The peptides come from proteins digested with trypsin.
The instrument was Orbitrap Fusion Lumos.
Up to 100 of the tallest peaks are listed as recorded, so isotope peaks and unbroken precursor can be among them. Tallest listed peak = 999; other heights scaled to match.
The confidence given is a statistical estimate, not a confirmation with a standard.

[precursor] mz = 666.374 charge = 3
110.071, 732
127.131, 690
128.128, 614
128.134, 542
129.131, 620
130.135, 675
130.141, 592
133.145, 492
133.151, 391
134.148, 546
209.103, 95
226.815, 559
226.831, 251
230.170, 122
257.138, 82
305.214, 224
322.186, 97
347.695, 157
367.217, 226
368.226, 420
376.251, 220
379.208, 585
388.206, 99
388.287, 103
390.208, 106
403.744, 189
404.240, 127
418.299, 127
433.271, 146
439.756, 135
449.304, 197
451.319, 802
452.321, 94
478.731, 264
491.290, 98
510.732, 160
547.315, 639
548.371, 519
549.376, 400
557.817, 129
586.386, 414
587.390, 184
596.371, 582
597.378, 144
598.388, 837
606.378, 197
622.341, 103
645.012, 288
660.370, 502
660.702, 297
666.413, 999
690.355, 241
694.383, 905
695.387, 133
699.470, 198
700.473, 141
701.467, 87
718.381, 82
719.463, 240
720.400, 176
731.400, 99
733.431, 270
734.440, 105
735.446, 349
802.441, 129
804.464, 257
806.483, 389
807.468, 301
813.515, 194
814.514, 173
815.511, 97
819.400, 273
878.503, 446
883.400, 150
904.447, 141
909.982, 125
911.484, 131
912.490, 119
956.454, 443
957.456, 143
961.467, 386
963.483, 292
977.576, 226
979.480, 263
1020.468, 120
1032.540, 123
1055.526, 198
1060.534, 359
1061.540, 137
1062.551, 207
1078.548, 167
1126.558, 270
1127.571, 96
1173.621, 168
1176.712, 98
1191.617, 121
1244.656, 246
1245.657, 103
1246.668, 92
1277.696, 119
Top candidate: not identified